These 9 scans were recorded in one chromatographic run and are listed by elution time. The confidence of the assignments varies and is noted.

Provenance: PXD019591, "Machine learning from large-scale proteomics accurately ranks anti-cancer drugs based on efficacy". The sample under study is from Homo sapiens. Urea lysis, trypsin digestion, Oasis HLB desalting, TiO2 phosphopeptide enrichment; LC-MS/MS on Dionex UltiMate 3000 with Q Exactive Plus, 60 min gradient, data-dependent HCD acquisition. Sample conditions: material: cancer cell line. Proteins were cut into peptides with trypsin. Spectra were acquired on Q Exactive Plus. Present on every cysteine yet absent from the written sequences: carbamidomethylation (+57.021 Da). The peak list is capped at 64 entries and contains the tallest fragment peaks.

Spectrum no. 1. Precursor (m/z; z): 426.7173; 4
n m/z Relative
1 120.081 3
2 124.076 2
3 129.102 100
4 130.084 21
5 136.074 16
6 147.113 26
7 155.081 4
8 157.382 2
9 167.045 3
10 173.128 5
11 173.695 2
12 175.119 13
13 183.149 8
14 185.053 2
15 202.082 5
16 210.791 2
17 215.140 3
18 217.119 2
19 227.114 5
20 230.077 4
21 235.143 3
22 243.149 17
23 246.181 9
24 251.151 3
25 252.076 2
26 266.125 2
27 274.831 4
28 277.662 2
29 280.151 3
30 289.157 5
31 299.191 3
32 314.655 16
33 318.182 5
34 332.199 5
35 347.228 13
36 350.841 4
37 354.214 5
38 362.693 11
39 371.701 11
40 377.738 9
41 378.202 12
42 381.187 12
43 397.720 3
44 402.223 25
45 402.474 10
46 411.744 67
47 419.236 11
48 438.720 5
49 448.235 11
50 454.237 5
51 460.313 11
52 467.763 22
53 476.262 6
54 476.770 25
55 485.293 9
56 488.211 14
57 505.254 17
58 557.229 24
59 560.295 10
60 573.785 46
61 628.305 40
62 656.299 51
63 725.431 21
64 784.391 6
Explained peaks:
y1 147.113
y2 246.181
y3 347.228
y4 460.313
y5^2+ 299.191
y7 725.431
y8^2+ 411.744
y8^3+ 274.831
b4 488.211
y1-H2O 129.102
y1-NH3 130.084
y7-H2O^2+ 354.214
b2-NH3 227.114
b5-H3PO4 557.229
b6-H3PO4 656.299
b7-H3PO4 784.391
b10-H3PO4^2+ 505.254
b11-H3PO4^2+ 573.785
parent-H3PO4^4+ 402.223
PG internal 155.081
LT internal 215.140
HL internal 251.151
GAH internal 266.125
PGAHL internal 476.262
parent-H3PO4^4+ iso1 402.474
Peptide matches:
- SREDS(ph)VKPGAHLTVK (confidence 0.98)

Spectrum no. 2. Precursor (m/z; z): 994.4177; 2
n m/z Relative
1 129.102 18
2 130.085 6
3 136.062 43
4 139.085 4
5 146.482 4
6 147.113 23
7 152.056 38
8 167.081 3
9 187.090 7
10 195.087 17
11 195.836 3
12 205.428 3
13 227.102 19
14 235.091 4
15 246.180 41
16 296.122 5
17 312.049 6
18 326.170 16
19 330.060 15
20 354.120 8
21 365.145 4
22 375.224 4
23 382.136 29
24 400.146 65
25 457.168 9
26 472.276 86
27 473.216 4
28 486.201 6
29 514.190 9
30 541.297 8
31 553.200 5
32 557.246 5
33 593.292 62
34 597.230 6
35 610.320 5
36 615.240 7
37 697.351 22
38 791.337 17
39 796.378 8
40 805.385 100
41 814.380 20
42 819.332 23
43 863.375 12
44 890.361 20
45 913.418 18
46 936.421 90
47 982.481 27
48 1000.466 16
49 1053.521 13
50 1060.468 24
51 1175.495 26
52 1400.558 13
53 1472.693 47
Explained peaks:
y1 147.113
y2 246.180
y3 375.224
y4 472.276
y17^2+ 863.375
b3 400.146
b4 457.168
b5 514.190
b6 615.240
b8 819.332
b9 890.361
b11 1060.468
b12 1175.495
y1-H2O 129.102
y1-NH3 130.085
y5-H3PO4 541.297
y17-H3PO4^2+ 814.380
b3-H2O 382.136
b6-H2O 597.230
a2 235.091
PEV internal 326.170
Peptide matches:
- MMHGGTGFAGIDSSS(ph)PEVK (confidence 0.75)
- MMHGGTGFAGIDS(ph)SSPEVK (confidence 0.15)
- MMHGGTGFAGIDSS(ph)SPEVK (confidence 0.10)
Too few site-determining ions to place the modification firmly.

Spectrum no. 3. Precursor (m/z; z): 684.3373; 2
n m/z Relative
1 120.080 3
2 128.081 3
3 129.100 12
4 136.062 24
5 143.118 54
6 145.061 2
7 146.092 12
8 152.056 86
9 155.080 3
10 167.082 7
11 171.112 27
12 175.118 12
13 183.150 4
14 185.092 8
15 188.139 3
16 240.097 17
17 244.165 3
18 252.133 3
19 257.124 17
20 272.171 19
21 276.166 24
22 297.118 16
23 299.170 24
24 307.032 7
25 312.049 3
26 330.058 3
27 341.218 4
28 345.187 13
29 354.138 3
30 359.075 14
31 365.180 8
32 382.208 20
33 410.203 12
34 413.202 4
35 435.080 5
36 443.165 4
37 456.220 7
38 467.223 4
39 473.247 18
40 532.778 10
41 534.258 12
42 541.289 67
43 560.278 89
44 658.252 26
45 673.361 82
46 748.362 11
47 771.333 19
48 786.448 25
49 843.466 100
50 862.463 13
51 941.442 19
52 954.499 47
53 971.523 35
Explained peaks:
y1 175.118
y2 276.166
y3 443.165
y5 658.252
y6 771.333
y8 941.442
b2 171.112
b3 299.170
y3-H3PO4 345.187
y4-H3PO4 473.247
y5-H3PO4 560.278
y6-H3PO4 673.361
y7-H3PO4 786.448
y8-H3PO4 843.466
y9-H3PO4 971.523
b4-NH3 410.203
b5-NH3 467.223
a2 143.118
QQ internal 257.124
Peptide matches:
- GIQQGLLSQS(ph)TR (confidence 0.95)

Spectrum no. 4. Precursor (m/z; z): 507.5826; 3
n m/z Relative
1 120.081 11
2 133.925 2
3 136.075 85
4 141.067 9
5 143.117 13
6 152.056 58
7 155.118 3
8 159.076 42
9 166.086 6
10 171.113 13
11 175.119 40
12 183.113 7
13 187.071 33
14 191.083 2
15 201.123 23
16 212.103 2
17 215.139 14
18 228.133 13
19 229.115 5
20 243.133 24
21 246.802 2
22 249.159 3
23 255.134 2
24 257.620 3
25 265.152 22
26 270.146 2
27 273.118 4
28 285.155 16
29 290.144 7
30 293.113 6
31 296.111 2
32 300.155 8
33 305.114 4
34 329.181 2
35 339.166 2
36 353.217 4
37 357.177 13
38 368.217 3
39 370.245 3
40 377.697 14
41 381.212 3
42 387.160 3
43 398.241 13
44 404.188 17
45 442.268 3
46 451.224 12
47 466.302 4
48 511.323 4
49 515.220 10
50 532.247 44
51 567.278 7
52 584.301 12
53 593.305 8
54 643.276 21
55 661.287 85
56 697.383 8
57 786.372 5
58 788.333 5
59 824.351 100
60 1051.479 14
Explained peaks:
y1 175.119
y2 290.144
y3 404.188
y4 532.247
y5 661.287
y6 824.351
y8 1051.479
b2 187.071
b3 300.155
b4 357.177
b6 584.301
b7 697.383
y2-NH3 273.118
y3-NH3 387.160
y4-NH3 515.220
y4-H2O^2+ 257.620
y5-H2O 643.276
b4-H2O 339.166
b6-NH3 567.278
a2 159.076
a4 329.181
LG-CO internal 143.117
LG internal 171.113
LN internal 228.133
GLN internal 285.155
YE internal 293.113
LGLN internal 398.241
imm Y 136.075
Peptide matches:
- DALGLNIYEQNDR (confidence 0.99)

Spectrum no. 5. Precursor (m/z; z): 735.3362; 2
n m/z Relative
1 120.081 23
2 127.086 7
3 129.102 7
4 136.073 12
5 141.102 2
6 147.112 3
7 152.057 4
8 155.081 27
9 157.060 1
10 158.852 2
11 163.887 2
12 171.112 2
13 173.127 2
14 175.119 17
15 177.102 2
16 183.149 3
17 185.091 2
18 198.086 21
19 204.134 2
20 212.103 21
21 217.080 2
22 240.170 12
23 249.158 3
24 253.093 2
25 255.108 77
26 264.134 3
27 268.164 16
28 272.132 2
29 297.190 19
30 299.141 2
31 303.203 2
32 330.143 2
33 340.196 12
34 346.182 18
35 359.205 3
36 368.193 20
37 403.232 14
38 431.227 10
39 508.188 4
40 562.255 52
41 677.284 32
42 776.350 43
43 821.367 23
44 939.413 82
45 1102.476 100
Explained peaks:
y1 175.119
y3 346.182
y5 562.255
y6 677.284
y7 776.350
y8 939.413
y9 1102.476
b2 198.086
b3 255.108
b4 368.193
y2-NH3 272.132
y6-H2O^2+ 330.143
a4 340.196
PG-CO internal 127.086
PG internal 155.081
GL internal 171.112
SE internal 217.080
PGL internal 268.164
PGLY internal 431.227
imm Y 136.073
Peptide matches:
- (carb)-GPGLYYVDSEGNR (confidence 0.85)
- something unlisted (confidence 0.15)

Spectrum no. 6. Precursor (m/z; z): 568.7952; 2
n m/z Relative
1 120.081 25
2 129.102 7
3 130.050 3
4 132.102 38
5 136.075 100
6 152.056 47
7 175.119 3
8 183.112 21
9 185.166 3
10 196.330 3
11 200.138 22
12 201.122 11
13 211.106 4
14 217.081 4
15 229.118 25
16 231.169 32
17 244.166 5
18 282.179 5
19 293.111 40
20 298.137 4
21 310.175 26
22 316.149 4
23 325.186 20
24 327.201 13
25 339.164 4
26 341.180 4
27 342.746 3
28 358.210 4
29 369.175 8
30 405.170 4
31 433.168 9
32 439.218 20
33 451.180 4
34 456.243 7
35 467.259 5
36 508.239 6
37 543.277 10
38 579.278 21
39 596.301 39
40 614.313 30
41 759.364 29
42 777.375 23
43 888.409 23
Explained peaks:
y1 132.102
y2 231.169
b3 327.201
b4 456.243
b5 543.277
b6 614.313
b7 777.375
b2-NH3 211.106
b3-NH3 310.175
b4-NH3 439.218
b6-H2O 596.301
b7-H2O 759.364
b8-H2O 888.409
a2 200.138
VE-CO internal 201.122
ES internal 217.081
VE internal 229.118
YE internal 293.111
VES-H2O internal 298.137
VES internal 316.149
ESAY internal 451.180
imm Y 136.075
Peptide matches:
- QVVESAYEVI (confidence 0.99)

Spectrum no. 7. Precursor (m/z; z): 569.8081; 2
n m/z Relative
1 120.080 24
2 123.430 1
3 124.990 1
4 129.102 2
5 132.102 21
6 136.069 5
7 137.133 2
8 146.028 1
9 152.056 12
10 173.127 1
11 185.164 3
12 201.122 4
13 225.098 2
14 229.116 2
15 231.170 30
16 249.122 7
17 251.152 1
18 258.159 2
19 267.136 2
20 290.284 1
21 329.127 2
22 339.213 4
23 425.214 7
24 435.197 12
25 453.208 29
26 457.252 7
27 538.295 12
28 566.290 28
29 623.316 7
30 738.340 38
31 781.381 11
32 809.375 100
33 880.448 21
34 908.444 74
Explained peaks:
y1 132.102
y2 231.170
b2 229.116
b4 453.208
b5 566.290
b6 623.316
b7 738.340
b8 809.375
b9 908.444
b4-H2O 435.197
a2 201.122
a4 425.214
a5 538.295
a8 781.381
a9 880.448
SH internal 225.098
HI internal 251.152
Peptide matches:
- DLSHIGDAVVI (confidence 0.99)

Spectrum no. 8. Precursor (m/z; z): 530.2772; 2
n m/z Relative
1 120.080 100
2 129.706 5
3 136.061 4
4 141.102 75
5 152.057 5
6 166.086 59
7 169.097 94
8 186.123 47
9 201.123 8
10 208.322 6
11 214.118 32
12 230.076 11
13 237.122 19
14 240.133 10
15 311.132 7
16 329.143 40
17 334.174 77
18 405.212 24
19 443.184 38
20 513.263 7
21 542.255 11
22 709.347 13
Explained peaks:
y1 166.086
y2 237.122
y3 334.174
y4 405.212
b2 214.118
b4 443.184
b5 542.255
b3-NH3 311.132
b7-NH3 709.347
a2 186.123
AP-CO internal 141.102
AP internal 169.097
ND internal 230.076
APA internal 240.133
VND internal 329.143
imm F 120.080
Peptide matches:
- NVNDVIAPAF (confidence 0.99)

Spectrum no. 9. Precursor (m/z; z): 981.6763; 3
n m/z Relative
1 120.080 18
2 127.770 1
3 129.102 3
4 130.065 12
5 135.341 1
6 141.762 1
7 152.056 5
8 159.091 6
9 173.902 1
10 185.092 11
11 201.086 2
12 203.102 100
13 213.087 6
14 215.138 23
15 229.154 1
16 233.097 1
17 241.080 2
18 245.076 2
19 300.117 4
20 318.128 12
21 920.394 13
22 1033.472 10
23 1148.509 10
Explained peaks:
y2 203.102
y3 318.128
b8 920.394
b9 1033.472
b10 1148.509
y2-H2O 185.092
y3-H2O 300.117
EA internal 201.086
DP internal 213.087
DE internal 245.076
imm F 120.080
imm W 159.091
Peptide matches:
- AKDEEEAFLDWS(ph)DDDDDDDDGFDPS (confidence 0.60)
- something unlisted (confidence 0.40)